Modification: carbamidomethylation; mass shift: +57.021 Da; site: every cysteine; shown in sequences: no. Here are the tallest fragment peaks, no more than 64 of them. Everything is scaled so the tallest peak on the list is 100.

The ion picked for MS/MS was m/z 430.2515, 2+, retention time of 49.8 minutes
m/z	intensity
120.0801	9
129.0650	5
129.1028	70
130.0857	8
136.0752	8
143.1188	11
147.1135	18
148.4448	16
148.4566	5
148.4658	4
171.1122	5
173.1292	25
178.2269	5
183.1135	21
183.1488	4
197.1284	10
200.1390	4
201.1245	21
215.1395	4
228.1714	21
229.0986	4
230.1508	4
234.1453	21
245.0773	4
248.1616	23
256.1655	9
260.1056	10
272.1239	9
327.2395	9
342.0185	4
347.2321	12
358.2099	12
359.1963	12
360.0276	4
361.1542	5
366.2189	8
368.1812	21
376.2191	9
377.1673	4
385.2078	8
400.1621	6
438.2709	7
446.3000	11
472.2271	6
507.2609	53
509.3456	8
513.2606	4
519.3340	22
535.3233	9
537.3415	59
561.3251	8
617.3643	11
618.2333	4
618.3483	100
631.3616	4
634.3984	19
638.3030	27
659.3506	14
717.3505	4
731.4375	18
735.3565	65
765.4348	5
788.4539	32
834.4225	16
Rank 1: AGIGDVLSK (90%)
Explained intensity: 34%
Cleavages seen: 8 of 8
Observed mass: 858.488 Da
Stretches of unproven order: none
Ion assignments: 147.1135 is y_1, 234.1453 is y_2, 347.2321 is y_3, 446.3000 is y_4, 561.3251 is y_5, 618.3483 is y_6, 731.4375 is y_7, 366.2189 is y_7(2+), 788.4539 is y_8, 129.0650 is b_2, 513.2606 is b_6, 129.1028 is y_1-18, 130.0857 is y_1-17, 215.1395 is y_4-17(2+), 272.1239 is int(GDV), 385.2078 is int(IGDV)

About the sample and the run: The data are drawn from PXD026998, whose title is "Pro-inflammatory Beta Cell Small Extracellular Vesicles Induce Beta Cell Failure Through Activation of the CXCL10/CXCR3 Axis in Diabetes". Organism of origin: Mus musculus. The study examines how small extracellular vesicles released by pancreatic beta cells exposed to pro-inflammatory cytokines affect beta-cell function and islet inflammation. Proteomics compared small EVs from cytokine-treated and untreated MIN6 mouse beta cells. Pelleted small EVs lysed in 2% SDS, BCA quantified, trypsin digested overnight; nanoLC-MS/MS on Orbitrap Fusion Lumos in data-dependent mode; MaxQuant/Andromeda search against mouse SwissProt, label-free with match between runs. Sample details: strain: MIN6; material: small extracellular vesicles from beta cells. Proteins were subjected to digestion with trypsin. Data were collected with HCD fragmentation on Orbitrap Fusion Lumos.